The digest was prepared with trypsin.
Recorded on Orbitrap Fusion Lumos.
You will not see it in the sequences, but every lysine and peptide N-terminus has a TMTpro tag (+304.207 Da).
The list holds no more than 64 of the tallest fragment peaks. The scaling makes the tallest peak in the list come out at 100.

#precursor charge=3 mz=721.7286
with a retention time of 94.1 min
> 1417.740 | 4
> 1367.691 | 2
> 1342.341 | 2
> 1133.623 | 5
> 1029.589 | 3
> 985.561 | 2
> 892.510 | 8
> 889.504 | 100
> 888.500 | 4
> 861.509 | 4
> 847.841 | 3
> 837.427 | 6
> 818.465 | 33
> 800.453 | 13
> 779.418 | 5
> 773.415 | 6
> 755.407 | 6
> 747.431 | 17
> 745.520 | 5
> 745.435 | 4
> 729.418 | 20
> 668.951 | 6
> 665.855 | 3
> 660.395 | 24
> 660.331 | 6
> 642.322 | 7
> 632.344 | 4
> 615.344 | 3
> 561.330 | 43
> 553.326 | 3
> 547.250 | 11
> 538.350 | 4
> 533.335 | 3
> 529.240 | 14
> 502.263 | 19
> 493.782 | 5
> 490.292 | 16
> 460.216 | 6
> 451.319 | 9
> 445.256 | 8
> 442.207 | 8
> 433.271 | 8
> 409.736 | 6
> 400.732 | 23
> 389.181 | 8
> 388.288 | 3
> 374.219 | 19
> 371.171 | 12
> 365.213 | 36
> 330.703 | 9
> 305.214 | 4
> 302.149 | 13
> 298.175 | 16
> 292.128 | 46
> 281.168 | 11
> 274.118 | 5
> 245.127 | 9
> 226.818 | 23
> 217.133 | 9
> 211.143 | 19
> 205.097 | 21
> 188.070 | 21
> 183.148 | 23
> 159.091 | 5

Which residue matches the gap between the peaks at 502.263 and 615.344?
Observed difference: 113.081. Matching residue: leucine or isoleucine (L/I). Residue mass: 113.084.

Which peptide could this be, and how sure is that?
QGAVSAAPFGSASILPISW 99%

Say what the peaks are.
{"imm. W": 159.091, "internal LP-CO": 183.148, "y1": 205.097, "internal LP": 211.143, "internal PF-CO": 217.133, "internal PF": 245.127, "y2-H2O": 274.118, "y2": 292.128, "internal PIS": 298.175, "internal PFG": 302.149, "cleaved tag": 305.214, "internal PFGS": 389.181, "b1": 433.271, "internal PFGSA": 460.216, "b2": 490.292, "y4": 502.263, "a3": 533.335, "internal PFGSAS": 547.250, "b3": 561.330, "y5": 615.344, "b4": 660.395, "b5-H2O": 729.418, "b5": 747.431, "b6-H2O": 800.453, "b6": 818.465, "a7": 861.509, "b7": 889.504, "b9": 1133.623, "b13-H2O": 1417.740}

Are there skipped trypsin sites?
No site was missed.

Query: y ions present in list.
y1, y2, y4 and y5.

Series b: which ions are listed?
b1, b2, b3, b4, b5, b6, b7 and b9.

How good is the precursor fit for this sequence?
Compared with the calculated m/z (721.7305), the error amounts to -2.6 ppm.